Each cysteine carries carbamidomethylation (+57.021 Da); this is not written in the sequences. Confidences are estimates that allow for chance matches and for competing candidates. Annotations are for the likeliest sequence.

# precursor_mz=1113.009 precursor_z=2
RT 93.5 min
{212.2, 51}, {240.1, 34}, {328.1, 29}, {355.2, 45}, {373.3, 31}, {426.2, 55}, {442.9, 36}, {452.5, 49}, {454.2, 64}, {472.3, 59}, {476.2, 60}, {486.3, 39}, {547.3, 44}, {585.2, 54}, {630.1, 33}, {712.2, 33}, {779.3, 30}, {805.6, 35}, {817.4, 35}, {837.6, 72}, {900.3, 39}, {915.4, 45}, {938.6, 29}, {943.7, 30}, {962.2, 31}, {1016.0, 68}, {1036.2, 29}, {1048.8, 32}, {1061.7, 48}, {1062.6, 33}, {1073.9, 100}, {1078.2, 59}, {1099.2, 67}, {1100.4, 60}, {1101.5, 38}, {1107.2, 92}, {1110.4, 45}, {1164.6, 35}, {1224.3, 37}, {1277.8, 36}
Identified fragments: b5-H2O = 454.2, y4 = 476.2, b5 = 472.3, b6 = 585.2, b10 = 1061.7, b4-H2O = 355.2, y5 = 547.3, y11 = 1277.8, y10 = 1164.6, b3-H2O = 240.1, b10 iso1 = 1062.6, y19++ = 1048.8, b4 = 373.3
Proposed peptide: EGADVLISYLDEEEDAAETR
Est. probability: 90%
PTMs: none
Molecular formula: C93H145N23O40
Theoretical neutral mass: 2224.0019 Da
Share of listed intensity explained: 31%
Bonds covered: 8 of 19
Stretches of unproven order: G2-D4, I7-Y9, D11-D15, A17-R20

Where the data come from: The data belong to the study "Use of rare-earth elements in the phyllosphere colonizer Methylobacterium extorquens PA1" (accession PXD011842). This sample is of Methylorubrum extorquens PA1 origin. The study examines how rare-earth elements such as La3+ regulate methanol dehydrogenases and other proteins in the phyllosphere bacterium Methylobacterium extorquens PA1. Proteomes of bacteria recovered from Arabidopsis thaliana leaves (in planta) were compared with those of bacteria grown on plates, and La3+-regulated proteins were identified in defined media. The sample: strain: PA1; material: bacterial cells; setting: in planta (Arabidopsis thaliana phyllosphere). Cleavage enzyme: trypsin. MS instrument: Orbitrap Fusion | fragmentation: HCD. Fragments were measured at unit resolution, so match them within 0.5 m/z.